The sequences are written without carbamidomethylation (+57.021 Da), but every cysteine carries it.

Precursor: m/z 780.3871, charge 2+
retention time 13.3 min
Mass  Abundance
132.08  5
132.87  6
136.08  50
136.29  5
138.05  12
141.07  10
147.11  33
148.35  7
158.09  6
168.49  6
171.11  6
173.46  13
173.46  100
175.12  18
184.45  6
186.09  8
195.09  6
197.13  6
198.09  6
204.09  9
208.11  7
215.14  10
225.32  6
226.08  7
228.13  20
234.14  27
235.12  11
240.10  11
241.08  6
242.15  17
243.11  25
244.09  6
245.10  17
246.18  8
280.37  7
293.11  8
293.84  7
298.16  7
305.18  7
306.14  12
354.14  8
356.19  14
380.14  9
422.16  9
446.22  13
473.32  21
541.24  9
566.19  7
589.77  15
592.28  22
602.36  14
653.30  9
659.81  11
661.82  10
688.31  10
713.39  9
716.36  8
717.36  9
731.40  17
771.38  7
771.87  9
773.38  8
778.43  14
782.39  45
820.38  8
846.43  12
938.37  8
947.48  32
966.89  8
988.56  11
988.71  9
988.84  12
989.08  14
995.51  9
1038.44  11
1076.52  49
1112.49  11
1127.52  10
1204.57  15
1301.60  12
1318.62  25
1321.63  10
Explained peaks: 147.11 = y1; 242.15 = b3; 356.19 = b4; 473.32 = y4; 602.36 = y5; 659.81 = y11++; 713.39 = y6-H2O; 716.36 = y12++; 731.40 = y6; 771.38 = prec-H2O++; 771.87 = prec-NH3++; 846.43 = y7; 947.48 = y8; 1076.52 = y9; 1204.57 = y10; 1301.60 = y11-NH3; 1318.62 = y11
Peptide: GAINQETDEEGLRK
Chance of being right: 0.99
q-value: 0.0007
Order not fixed by the main ion series: G1-A2, G11-R13

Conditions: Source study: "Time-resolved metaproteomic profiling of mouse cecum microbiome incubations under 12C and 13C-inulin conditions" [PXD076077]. Mouse cecal microbial communities were incubated anaerobically in diluted medium with inulin, either unlabeled or uniformly 13C-labeled, to trace substrate assimilation into proteins by proteomic stable isotope probing. Samples were taken over a 24-hour time course (0–24 h) with biological replicates and analysed by label-free metaproteomics. Cecal microbial cells incubated anaerobically at 37 °C in 10-fold diluted Gifu medium with 4 g/l inulin or U-13C-inulin; proteins trypsin-digested; label-free DDA LC-MS/MS on Orbitrap Fusion. Proteolysis was carried out with trypsin. Instrument: Orbitrap Fusion (fragmentation by HCD).